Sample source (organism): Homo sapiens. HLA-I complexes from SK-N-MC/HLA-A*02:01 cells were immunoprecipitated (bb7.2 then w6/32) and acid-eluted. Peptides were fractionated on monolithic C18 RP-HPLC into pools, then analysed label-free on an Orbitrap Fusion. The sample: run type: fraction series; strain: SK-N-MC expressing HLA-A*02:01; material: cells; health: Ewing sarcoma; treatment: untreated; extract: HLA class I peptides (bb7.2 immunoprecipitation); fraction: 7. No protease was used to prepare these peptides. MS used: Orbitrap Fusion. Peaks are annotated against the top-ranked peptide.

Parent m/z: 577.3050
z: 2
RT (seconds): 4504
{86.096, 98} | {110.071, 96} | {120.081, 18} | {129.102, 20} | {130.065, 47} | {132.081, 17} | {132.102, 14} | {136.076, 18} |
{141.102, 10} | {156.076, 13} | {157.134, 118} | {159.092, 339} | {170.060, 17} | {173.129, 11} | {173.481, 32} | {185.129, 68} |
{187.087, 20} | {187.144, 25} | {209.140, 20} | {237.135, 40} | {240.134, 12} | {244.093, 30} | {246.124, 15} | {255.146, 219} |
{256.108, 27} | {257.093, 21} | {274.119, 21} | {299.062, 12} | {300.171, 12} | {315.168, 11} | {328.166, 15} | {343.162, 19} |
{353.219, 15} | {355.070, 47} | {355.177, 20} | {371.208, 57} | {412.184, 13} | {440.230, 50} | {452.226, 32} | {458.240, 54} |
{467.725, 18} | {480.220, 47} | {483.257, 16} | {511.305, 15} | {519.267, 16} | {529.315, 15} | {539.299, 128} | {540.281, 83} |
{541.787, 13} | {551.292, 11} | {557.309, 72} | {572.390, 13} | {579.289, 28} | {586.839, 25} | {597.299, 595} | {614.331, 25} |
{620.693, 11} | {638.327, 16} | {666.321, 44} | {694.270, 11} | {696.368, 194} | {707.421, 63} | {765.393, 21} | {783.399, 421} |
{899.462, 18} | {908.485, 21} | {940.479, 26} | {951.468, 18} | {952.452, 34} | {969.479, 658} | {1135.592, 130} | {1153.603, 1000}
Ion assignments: y2 (255.146), y4 (483.257), y5 (540.281), y6 (597.299), y7 (696.368), y8 (783.399), y9 (969.479), y10²⁺ (541.787), b2 (185.129), b3 (371.208), b4 (458.240), b5 (557.309), b6 (614.331), b9 (899.462), y2-H2O (237.135), y6-H2O (579.289), y8-H2O (765.393), y9-H2O (951.468), b4-H2O (440.230), b5-H2O (539.299), a2 (157.134), a5 (529.315), precursor (1153.603), internal GGE (244.093), internal WS-CO (246.124), internal WS-H2O (256.108), internal WS (274.119), internal LW (300.171), internal VGGE (343.162), immonium L/I (86.096), immonium H (110.071), immonium W (159.092)
Assignment: ALWSVGGEVHV - 99%
Chemical formula: C53H80N14O15 | Calculated monoisotopic mass: 1152.5928 Da | Precursor error: +2.3 ppm | Matched intensity: 82% | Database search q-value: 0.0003 | Order not fixed by the main ion series: E8-V9, H10-V11